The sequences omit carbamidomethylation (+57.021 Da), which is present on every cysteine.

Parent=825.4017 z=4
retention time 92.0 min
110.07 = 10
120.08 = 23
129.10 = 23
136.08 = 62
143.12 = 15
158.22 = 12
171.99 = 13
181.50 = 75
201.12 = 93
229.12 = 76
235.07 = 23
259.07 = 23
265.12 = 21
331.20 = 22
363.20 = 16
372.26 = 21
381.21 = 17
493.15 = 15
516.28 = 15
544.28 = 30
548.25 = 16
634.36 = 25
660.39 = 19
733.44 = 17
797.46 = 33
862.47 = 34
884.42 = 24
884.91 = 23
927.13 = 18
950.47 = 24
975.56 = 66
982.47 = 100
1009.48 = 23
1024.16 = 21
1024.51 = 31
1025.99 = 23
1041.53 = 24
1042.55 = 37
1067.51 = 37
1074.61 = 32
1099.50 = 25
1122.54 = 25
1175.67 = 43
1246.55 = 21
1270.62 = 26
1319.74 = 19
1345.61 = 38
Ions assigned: 372.26 -> y3 +KPK, 634.36 -> y5 +FD, 733.44 -> y6 +V, 862.47 -> y7 +E, 975.56 -> y8 +L, 1074.61 -> y9 +V, 1175.67 -> y10 +T, 1024.16 -> y27+++, 229.12 -> b2 +VE, 129.10 -> y1-H2O, 201.12 -> a2, 110.07 -> immonium H, 120.08 -> immonium F, 136.08 -> immonium Y
ID: VEYEAEGIDHSMIVYSDNATVLEVFDKPK
Certainty: high
Other contenders: none
Modified residues: none
Calculated mass: 3297.5751 Da
Error: +0.8 ppm
Share of listed intensity explained: 38%
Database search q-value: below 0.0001
Source protein: Myosin H (TGME49_243250, A0A125YQD4)
Location: 496-524
Species: Toxoplasma gondii
Precursor neutral mass: 3297.578 Da

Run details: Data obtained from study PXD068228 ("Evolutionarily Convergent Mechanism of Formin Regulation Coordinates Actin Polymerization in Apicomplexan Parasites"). The sample was prepared from Toxoplasma gondii ME49. Experimental condition: strain: ME49; extract: in-gel tryptic digest. Digestion of the proteins employed trypsin. Instrument | Orbitrap Eclipse.